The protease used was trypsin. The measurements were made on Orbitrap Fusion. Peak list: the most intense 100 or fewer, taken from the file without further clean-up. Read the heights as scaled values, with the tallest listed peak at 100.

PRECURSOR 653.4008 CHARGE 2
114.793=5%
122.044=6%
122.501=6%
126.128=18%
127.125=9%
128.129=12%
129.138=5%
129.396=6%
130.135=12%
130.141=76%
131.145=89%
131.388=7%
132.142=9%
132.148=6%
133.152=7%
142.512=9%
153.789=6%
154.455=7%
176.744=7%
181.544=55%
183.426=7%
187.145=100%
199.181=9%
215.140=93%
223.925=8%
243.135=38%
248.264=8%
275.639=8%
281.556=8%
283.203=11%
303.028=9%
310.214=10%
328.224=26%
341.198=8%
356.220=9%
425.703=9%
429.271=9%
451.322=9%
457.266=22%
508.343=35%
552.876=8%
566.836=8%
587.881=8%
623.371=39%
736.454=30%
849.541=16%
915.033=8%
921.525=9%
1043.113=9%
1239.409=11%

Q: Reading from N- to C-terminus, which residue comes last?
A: Lysine, written K.

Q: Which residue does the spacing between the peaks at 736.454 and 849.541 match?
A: A gap of 113.087 fits leucine or isoleucine (L/I), residue mass 113.084.

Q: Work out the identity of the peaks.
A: a2 at 187.145 | b2 at 215.140 | reporter at 131.145 | reporter at 130.141 | y3 at 623.371 | internal LE at 243.135 | y2 at 508.343 | y4 at 736.454 | b3 at 328.224 | b4 at 457.266 | reporter at 126.128 | y5 at 849.541 | reporter at 130.135 | reporter at 128.129 | b3-H2O at 310.214 | internal LLE at 356.220 | reporter at 127.125 | y1 at 451.322 | reporter at 132.142 | a4 at 429.271 | reporter at 133.152 | reporter at 132.148 | reporter at 129.138

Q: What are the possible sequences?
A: TLLEILDGK[TMTpro], 99%